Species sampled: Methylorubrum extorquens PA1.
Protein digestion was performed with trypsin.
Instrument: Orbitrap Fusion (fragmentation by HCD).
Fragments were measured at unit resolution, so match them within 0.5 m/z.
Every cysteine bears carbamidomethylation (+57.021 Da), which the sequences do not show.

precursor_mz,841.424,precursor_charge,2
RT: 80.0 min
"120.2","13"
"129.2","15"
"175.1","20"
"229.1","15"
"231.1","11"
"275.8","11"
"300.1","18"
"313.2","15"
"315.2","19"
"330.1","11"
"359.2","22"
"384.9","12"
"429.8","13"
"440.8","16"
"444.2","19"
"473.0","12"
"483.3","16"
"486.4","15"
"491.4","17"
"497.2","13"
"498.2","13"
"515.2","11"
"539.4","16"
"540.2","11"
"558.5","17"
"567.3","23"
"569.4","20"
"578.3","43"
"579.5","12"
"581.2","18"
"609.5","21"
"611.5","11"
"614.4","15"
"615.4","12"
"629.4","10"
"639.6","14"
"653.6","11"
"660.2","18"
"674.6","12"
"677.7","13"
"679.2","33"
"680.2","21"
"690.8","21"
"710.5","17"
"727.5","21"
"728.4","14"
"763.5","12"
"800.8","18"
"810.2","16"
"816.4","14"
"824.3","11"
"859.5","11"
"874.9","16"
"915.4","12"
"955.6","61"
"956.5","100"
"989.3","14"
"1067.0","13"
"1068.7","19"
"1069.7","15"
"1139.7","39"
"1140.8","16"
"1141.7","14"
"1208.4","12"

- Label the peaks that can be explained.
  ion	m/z
b2	129.2
y1	175.1
y3-H2O	315.2
b4	359.2
y5	491.4
y6	578.3
y6+i	579.5
b7	614.4
y7	679.2
b8	727.5
y9	955.6
y10	1068.7
y10+i	1069.7
y11	1139.7
y11+i	1140.8

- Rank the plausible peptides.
  GADDLAAILYTSGTTGR
P(correct): 99%

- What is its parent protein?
  Malonyl-CoA synthase (KEC54_04375, A0AAX3WGX5), residues 160 to 176 (other genes whose proteins hold it: 2).